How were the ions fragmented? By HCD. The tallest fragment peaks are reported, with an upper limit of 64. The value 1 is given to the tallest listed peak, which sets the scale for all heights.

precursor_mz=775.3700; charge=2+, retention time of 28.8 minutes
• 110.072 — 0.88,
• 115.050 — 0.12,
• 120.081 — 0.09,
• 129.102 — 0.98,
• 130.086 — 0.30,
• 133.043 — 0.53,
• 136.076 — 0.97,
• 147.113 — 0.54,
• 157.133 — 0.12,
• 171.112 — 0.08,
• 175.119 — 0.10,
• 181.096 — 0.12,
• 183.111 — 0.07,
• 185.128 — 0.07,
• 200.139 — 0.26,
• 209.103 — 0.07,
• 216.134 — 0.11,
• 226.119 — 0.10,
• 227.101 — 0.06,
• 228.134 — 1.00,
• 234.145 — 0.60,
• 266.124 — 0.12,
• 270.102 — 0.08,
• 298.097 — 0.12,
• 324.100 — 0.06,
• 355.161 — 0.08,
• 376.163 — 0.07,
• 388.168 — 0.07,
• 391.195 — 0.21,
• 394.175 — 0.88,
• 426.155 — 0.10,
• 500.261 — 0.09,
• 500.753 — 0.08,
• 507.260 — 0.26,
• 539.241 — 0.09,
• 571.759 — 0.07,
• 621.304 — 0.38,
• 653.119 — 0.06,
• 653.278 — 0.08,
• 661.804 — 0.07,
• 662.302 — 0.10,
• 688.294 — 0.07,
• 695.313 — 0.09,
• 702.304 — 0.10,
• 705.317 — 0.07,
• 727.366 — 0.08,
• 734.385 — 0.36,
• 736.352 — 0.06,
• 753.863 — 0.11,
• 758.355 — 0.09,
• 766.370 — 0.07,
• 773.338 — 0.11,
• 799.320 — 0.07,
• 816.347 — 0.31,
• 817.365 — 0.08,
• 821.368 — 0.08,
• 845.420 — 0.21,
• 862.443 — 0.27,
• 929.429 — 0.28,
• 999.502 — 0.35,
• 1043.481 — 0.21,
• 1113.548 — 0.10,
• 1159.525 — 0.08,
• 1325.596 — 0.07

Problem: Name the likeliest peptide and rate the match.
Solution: (+43.01)-ALYC(+57.02)HQLNIC(+57.02)SK
Confidence in the match: 99%
Other possibilities: -

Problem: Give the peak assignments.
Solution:
110.072  imm H
115.050  b1
129.102  y1-18
130.086  y1-17
133.043  imm C(cam)
136.076  imm Y
147.113  y1
200.139  a2
216.134  y2-18
228.134  b2
234.145  y2
266.124  int HQ
270.102  int C(+57.02)H-28
298.097  int C(+57.02)H
324.100  int YC(+57.02)
376.163  y3-18
388.168  int NIC(+57.02)
391.195  b3
394.175  y3
426.155  int C(+57.02)HQ
500.261  y8(2+)
507.260  y4
539.241  int C(+57.02)HQL
571.759  y9-17(2+)
621.304  y5
653.278  y10-17(2+)
661.804  y10(2+)
662.302  y10(2+)+i
688.294  b5
702.304  b11(2+)
734.385  y6
766.370  parent-18(2+)
799.320  b6-17
816.347  b6
845.420  y7-17
862.443  y7
929.429  b7
999.502  y8
1043.481  b8
1159.525  y9

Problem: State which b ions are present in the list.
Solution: b1, b2, b3, b5, b6, b7, b8 and b11.

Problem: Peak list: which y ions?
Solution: y1, y2, y3, y4, y5, y6, y7, y8, y9 and y10.